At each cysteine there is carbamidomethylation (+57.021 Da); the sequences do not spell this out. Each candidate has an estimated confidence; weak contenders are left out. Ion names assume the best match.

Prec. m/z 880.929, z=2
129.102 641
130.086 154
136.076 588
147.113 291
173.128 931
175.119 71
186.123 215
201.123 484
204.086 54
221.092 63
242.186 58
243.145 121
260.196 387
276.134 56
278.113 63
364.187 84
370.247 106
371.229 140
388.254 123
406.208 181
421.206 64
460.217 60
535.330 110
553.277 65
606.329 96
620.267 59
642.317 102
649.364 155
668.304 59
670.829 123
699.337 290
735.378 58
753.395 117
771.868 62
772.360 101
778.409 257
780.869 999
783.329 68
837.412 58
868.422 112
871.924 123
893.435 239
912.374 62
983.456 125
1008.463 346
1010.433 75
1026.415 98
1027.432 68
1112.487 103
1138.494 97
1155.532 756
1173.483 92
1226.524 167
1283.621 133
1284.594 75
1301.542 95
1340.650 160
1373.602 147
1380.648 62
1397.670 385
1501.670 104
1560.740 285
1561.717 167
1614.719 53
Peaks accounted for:
780.869	y13 2+
173.128	a2
1155.532	y9
129.102	y1-H2O
136.076	immonium Y
201.123	b2
260.196	y2
1397.670	y12
1008.463	y8
147.113	y1
699.337	y12 2+
1560.740	y13
778.409	y6
893.435	y7
186.123	internal GK
406.208	internal YGGK
1226.524	b11
1340.650	y11
649.364	y5
130.086	y1-NH3
1373.602	b12
371.229	y3-NH3
1283.621	y10
983.456	b9
388.254	y3
871.924	precursor-H2O 2+
670.829	y11 2+
243.145	internal GGK
753.395	b7
868.422	b8
535.330	y4
370.247	y3-H2O
1501.670	b13
1112.487	b10
642.317	y10 2+
772.360	y13-NH3 2+
1138.494	y9-NH3
606.329	b6
364.187	b3
421.206	b4
278.113	internal YGG
221.092	internal YG
1380.648	y12-NH3
771.868	y13-H2O 2+
460.217	b5-H2O
837.412	y14 2+
242.186	y2-H2O
735.378	b7-H2O
276.134	internal FQ
Ranking:
* SIYGGKFDDENFQLK (0.99)
Mods: none
Intensity explained: 90%
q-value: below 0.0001
Protein: Peptidyl-prolyl cis-trans isomerase (100114083, K7IM71)
Precursor neutral mass: 1759.843 Da
Residues whose order the peaks leave open: none

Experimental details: The sample material stems from Nasonia vitripennis. Proteins were proteolysed with trypsin. Measured on Q Exactive HF.